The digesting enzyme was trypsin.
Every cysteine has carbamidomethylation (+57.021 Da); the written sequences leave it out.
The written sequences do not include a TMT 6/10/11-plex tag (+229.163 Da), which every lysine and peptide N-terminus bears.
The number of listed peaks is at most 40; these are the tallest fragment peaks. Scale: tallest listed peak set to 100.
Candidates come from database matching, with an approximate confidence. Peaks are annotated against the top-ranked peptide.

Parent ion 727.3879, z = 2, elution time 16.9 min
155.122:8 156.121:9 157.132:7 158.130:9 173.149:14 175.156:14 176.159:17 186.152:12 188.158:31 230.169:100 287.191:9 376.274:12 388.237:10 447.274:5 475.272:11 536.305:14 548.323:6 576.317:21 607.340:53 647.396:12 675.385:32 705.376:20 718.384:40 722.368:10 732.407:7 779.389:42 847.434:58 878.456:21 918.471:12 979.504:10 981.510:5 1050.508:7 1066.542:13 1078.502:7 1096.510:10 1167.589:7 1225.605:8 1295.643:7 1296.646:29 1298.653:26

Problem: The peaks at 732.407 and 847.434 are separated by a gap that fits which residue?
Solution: gap=115.027; residue=aspartate (D); residue mass=115.027

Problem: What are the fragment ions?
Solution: 376.27: y1 +K | 536.31: y2 +C | 607.34: y3 +A | 722.37: y4 +D | 779.39: y5 +G | 878.46: y6 +V | 979.50: y7 +T | 1066.54: y8 +S | 1167.59: y9 +T | 287.19: b1 +G | 388.24: b2 +T | 475.27: b3 +S | 576.32: b4 +T | 675.39: b5 +V | 732.41: b6 +G | 847.43: b7 +D | 918.47: b8 +A | 1078.50: b9 +C | 447.27: a3 | 548.32: a4 | 1050.51: a9 | 718.38: p-H2O 2+ | 230.17: intact tag

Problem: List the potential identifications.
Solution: GTSTVGDACK
Confidence: confident, 99%
Runners-up: none found

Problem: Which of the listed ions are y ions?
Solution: y1, y2, y3, y4, y5, y6, y7, y8 and y9.